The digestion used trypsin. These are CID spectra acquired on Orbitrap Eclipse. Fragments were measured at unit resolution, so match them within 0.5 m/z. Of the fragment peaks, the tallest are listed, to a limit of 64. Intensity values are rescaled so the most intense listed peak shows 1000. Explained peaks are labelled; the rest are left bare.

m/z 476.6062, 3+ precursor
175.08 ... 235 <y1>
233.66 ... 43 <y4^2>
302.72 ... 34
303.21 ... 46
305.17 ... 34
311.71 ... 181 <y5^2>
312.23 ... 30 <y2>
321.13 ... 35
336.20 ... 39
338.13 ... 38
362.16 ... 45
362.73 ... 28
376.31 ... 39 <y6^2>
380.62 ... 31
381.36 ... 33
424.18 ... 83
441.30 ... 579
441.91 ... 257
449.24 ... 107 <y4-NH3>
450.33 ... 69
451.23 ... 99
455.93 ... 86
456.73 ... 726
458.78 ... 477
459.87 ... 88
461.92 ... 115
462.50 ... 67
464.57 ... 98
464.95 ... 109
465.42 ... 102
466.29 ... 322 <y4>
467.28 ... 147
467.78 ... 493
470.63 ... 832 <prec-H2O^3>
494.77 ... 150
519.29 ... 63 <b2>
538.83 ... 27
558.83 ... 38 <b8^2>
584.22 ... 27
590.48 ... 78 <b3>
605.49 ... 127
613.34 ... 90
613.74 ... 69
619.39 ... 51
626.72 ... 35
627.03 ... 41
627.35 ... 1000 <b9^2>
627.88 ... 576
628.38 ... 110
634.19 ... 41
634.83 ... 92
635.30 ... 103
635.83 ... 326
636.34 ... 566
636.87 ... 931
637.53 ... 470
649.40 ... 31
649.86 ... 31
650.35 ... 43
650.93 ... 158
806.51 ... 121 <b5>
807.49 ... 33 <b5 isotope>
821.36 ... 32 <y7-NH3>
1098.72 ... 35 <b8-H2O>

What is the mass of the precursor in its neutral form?
Neutral mass = 3 × (m/z − 1.00728) = 1426.797 Da.

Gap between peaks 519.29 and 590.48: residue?
Observed 71.19, residue mass 71.04, matched to alanine (A).

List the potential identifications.
[+304.2071]-TIASERPGHR [0.99]